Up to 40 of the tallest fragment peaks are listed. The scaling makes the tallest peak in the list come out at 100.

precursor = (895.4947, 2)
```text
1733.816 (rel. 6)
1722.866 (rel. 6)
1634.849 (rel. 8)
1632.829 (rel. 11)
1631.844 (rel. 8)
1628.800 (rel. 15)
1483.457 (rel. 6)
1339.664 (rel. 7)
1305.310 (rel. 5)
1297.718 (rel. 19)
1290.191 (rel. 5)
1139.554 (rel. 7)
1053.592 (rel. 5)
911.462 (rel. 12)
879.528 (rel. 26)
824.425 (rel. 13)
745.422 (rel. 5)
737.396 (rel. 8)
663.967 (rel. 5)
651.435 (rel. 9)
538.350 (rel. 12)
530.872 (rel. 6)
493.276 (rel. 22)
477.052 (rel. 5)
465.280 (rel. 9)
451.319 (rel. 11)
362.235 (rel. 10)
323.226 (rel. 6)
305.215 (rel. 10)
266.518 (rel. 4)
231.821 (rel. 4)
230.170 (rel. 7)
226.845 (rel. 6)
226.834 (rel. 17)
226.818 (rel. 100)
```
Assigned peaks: {"whole tag": 305.215, "b1": 362.235, "y1": 451.319, "a2": 465.280, "b2": 493.276, "y2": 538.350, "y3": 651.435, "b4": 737.396, "b5": 824.425, "y5": 879.528, "b6": 911.462, "y7": 1053.592, "b8": 1139.554, "y9": 1297.718, "b10": 1339.664}
Best match: [TMTpro]-GMPFSSPMLSK[TMTpro], confident, 99%
Explained intensity: 44%
Organism: Bdellovibrio bacteriovorus
Precursor neutral mass: 1788.975 Da

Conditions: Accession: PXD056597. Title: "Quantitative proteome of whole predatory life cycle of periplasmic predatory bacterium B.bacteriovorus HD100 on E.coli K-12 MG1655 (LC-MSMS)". The sample derives from Bdellovibrio bacteriovorus HD100. The study measures the proteome of the predatory bacterium Bdellovibrio bacteriovorus HD100 across its whole predatory life cycle on Escherichia coli K-12 MG1655 prey, sampling from 15 min to 7 h after mixing, plus attack-phase predator and prey-only controls. Each biological replicate (five in total) was TMTpro 18-plex labelled with a pooled reference, then fractionated at high pH before LC-MS/MS. Experimental condition: strain: HD100 and K-12 MG1655; material: cell pellet; genotype: wild type; medium: Ca/HEPES buffer. For digestion, trypsin was used. The instrument used was Orbitrap Fusion Lumos.